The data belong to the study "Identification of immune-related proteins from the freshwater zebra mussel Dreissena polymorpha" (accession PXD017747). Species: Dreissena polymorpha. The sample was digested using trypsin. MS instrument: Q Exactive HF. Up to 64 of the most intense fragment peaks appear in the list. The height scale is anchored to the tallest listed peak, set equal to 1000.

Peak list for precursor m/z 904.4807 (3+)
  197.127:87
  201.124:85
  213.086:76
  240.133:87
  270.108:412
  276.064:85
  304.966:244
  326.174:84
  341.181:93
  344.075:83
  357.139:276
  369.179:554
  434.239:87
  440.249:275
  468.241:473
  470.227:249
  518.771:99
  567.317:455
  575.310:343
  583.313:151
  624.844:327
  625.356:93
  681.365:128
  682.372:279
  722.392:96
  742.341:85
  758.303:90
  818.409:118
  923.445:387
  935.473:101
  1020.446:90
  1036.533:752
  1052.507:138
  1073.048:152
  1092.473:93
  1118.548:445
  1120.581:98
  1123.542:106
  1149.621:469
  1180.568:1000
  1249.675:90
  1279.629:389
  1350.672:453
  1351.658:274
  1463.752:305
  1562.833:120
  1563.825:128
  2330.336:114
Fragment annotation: 197.127: b2, 270.108: internal PGD, 341.181: y5(2+), 357.139: internal PGSD, 369.179: b4, 440.249: a5, 468.241: b5, 470.227: internal PGSDI, 567.317: b6, 583.313: internal PGSDII, 818.409: y6, 923.445: b10, 1036.533: b11, 1052.507: y8, 1073.048: y20(2+), 1123.542: y9, 1149.621: b12, 1180.568: y10, 1279.629: y11, 1350.672: y12, 1463.752: y13, 1562.833: y14, 1563.825: y14 M+1
Putative IDs:
* VPGDVVPGSDIIVLAVGAYAHEEYLK - 75%
* PVGDVVPGSDIIVLAVGAYAHEEYLK - 25%
The order of two neighbouring residues is in doubt.